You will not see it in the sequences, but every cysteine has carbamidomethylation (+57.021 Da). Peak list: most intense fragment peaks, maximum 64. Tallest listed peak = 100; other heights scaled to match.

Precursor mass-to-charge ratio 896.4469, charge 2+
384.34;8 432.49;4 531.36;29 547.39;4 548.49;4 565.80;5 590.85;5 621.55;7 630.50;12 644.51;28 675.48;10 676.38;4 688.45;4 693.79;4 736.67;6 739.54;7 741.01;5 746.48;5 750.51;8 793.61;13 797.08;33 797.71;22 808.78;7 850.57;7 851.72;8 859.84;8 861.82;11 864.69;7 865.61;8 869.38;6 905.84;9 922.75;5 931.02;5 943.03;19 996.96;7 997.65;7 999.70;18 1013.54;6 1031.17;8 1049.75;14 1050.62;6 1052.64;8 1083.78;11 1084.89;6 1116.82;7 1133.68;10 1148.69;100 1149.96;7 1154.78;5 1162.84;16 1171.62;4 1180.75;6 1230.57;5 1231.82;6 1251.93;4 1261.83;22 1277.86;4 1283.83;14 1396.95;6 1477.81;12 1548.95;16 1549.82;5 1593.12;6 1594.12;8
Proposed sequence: [+27.9949]-LELFLPEEYPM[+15.9949]AAPK (probable)
Calculated mass: 1790.8801 Da; Share of listed intensity explained: 42%; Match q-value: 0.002; Observed mass: 1790.879 Da; Residues whose order the peaks leave open: L1-L3, P6-E8, P10-A12, P14-K15
Peak identities: 630.50 is y6+ | 793.61 is y7+ | 1148.69 is y10+ | 1261.83 is y11+ | 384.34 is b3+ | 531.36 is b4+ | 644.51 is b5+ | 999.70 is b8+ | 1162.84 is b9+ | 1477.81 is b12+ | 1548.95 is b13+ | 1231.82 is a10+ | 1549.82 is b13+ isotope

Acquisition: The sample derives from Homo sapiens. Conditions of this sample: strain: MDA-MB-231; material: cells; extract: avidin pulldown of biotinylated proteins. The protease used was trypsin. The peptides were measured on LTQ Orbitrap Velos. Expect fragment mass errors of up to 0.5 m/z.